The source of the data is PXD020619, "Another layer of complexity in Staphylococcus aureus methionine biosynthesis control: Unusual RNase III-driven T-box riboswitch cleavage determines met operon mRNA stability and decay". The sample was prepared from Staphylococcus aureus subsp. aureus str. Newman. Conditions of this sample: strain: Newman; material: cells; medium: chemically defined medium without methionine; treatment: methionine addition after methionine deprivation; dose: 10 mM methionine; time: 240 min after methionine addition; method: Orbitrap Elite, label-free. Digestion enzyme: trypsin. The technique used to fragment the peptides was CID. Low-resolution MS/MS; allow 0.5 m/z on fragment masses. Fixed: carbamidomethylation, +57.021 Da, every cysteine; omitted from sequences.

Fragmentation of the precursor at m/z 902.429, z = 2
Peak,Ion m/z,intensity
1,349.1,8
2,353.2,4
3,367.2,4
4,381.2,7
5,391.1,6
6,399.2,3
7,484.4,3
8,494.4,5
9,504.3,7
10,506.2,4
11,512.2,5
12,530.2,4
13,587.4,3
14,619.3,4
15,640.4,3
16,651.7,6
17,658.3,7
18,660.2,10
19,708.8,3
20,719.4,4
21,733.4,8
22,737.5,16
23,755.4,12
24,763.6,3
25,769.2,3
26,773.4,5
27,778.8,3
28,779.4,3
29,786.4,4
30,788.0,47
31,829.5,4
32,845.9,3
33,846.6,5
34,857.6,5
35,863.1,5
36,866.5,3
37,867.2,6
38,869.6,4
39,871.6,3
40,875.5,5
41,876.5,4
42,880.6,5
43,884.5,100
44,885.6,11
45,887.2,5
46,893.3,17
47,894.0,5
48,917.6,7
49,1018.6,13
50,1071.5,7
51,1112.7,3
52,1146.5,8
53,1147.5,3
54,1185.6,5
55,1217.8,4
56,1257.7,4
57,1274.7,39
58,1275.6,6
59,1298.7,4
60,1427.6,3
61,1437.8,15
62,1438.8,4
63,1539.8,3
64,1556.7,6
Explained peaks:
| m/z | ion |
|---|---|
| 506.2 | y4 |
| 619.3 | y5 |
| 733.4 | y6 |
| 846.6 | y7 |
| 917.6 | y8 |
| 1018.6 | y9 |
| 1146.5 | y10 |
| 1274.7 | y12 |
| 1437.8 | y13 |
| 719.4 | y13^2+ |
| 788.0 | y14^2+ |
| 367.2 | b3 |
| 530.2 | b4 |
| 587.4 | b5 |
| 658.3 | b6 |
| 786.4 | b7 |
| 1071.5 | b10 |
| 1185.6 | b11 |
| 1298.7 | b12 |
| 1427.6 | b13 |
| 1556.7 | b14 |
| 1257.7 | y12-NH3 |
| 349.1 | b3-H2O |
| 512.2 | b4-H2O |
| 893.3 | prec-H2O^2+ |
| 1147.5 | y10 isotope |
| 1275.6 | y12 isotope |
| 1438.8 | y13 isotope |
Candidate: NDHYGAQTALNLEETK (high)
PTMs: none | Formula: C76H118N22O29 | Intensity explained: 47% | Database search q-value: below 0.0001 | From protein: 2-isopropylmalate synthase (leuA, A6QIQ3) | Protein's organism: Staphylococcus aureus | Residues whose order the peaks leave open: N1-D2, T15-K16